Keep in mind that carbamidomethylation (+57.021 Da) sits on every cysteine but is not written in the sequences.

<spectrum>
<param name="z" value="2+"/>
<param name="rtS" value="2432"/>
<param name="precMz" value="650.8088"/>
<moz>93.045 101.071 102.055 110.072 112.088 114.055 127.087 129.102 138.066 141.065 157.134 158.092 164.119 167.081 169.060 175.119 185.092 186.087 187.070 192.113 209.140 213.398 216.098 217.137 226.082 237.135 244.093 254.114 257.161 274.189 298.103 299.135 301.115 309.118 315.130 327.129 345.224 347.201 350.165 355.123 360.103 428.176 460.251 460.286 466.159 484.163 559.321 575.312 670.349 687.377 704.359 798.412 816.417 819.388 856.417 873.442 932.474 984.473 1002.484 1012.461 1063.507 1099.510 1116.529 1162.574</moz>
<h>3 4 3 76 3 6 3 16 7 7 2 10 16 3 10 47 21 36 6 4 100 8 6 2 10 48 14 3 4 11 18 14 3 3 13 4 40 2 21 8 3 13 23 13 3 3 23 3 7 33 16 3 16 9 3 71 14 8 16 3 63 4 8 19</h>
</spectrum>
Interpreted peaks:
m/z 101.07: immonium Q
m/z 102.06: immonium E
m/z 112.09: immonium R-NH3
m/z 114.06: b1
m/z 158.09: y1-NH3
m/z 167.08: b2-H2O
m/z 175.12: y1
m/z 185.09: b2
m/z 257.16: y2-NH3
m/z 274.19: y2
m/z 299.14: b3
m/z 301.12: int(NEG)
m/z 315.13: int(ANE)
m/z 345.22: y3
m/z 428.18: b4
m/z 460.25: y4
m/z 559.32: y5
m/z 670.35: y6-NH3
m/z 687.38: y6
m/z 798.41: y7-H2O
m/z 816.42: y7
m/z 856.42: y8-NH3
m/z 873.44: y8
m/z 984.47: y9-H2O
m/z 1002.48: y9
m/z 1099.51: y10-NH3
m/z 1116.53: y10
Call: [Acetyl]-AANEGEQVDAVR
Reliability: 0.99
Matched intensity: 41%
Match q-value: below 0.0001
Neutral mass: 1299.603 Da
Order taken from the database: none

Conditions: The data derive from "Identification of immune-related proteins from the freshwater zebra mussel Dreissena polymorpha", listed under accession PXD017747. The sample comes from Dreissena polymorpha. The enzyme used for digestion was trypsin. MS/MS acquired on Q Exactive HF.